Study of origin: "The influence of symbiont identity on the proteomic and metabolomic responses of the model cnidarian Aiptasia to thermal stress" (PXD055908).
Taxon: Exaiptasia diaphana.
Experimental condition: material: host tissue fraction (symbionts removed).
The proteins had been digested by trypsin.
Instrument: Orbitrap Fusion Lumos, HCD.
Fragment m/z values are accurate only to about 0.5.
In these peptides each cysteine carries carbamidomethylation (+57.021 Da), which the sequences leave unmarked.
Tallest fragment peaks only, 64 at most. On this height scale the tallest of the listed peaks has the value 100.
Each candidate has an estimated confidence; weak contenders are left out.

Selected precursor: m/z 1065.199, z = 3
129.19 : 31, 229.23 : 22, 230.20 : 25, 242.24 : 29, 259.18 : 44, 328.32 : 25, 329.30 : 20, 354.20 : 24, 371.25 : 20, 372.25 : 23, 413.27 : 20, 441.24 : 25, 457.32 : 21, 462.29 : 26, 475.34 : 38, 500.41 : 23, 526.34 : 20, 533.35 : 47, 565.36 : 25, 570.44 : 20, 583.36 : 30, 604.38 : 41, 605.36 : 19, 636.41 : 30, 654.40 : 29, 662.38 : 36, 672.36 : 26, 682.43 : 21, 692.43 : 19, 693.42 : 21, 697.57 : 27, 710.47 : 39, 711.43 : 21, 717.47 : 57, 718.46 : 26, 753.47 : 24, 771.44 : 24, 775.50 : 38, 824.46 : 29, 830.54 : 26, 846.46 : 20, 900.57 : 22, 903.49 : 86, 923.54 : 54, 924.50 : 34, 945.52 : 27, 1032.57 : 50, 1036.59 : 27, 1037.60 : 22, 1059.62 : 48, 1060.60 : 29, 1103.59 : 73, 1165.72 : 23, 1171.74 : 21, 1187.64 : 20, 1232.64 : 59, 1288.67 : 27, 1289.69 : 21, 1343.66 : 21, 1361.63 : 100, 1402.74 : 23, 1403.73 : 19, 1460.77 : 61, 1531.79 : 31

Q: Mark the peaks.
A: 475.34: y4; 604.38: y5 +E; 717.47: y6 +L; 830.54: y7 +I; 945.52: y8 +D; 1059.62: y9 +N; 1187.64: y10 +Q; 1288.67: y11 +T; 1402.74: y12 +N; 354.20: b3 +[-17.0265]-QLE; 710.47: b6 +DKI; 824.46: b7 +N; 923.54: b8 +V; 462.29: b8^2; 1036.59: b9 +L; 1165.72: b10 +E; 583.36: b10^2; 697.57: b12^2 +NN; 775.50: b14^2 +VG; 129.19: y1-18; 328.32: y3-18; 457.32: y4-18; 692.43: b6-18; 693.42: b6-17; 441.24: a4; 682.43: a6; 605.36: y5 13C; 711.43: b6 13C; 718.46: y6 13C; 924.50: b8 13C; 1037.60: b9 13C; 1060.60: y9 13C; 1289.69: y11 13C; 1403.73: y12 13C

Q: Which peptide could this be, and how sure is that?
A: [-17.0265]-QLEDKINVLENNVGELNTQNDILEEQAK (confident)

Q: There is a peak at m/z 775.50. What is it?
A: The peak at m/z 775.50 comes from b14^2, that is, the first 14 residues (QLEDKINVLENNVG), charge 2+.

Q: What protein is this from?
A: Uncharacterized protein (A0A913WWE5), residues 585 to 612.

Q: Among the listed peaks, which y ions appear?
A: y4, y5, y6, y7, y8, y9, y10, y11 and y12.

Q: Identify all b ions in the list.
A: b3, b6, b7, b8, b9, b10, b12 and b14.